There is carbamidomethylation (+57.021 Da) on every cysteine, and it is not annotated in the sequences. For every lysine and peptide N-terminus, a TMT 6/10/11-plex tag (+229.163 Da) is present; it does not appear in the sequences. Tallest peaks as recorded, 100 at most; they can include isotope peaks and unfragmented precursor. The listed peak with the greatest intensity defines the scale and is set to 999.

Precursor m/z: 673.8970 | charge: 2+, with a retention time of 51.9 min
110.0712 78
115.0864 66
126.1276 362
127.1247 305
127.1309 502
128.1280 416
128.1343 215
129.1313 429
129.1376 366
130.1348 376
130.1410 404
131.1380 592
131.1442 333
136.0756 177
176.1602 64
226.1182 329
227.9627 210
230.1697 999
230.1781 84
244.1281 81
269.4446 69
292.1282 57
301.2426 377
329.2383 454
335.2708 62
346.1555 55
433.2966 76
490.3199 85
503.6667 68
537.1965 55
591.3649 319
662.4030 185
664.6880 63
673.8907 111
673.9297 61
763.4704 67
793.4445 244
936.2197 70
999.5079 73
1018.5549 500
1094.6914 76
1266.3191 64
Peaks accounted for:
126.1276  reporter ion
127.1247  reporter ion
127.1309  reporter ion
128.1280  reporter ion
128.1343  reporter ion
129.1313  reporter ion
129.1376  reporter ion
130.1348  reporter ion
130.1410  reporter ion
131.1380  reporter ion
131.1442  reporter ion
226.1182  internal PQ
230.1697  whole tag
301.2426  a1
329.2383  b1
433.2966  y2
490.3199  y3
591.3649  y4
662.4030  y5
793.4445  y6
1018.5549  y8
Call: VPQMATGGK (99%)
Chemical formula: C53[13C]8H105N13[15N]2O16S
Matched intensity: 82%
Backbone bonds with an ion: 6 of 8
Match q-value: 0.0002
Protein: Nuclear pore complex protein Nup205 (Nup205, Q8IQV9)
Protein positions: 546-554
Protein's organism: Drosophila melanogaster
Observed mass: 1345.779 Da
Order taken from the database: P2-Q3, G8-K9

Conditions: Taxonomy: Drosophila melanogaster. Recorded for this sample: material: embryos; time: 18-24 h after egg laying; extract: anti-HA immunoprecipitation; mixed conditions: BRWD3-HA IP and Oregon-R control IP, 3 replicates each. Proteins were proteolysed with trypsin. MS2 spectra: HCD, acquired on Orbitrap Fusion.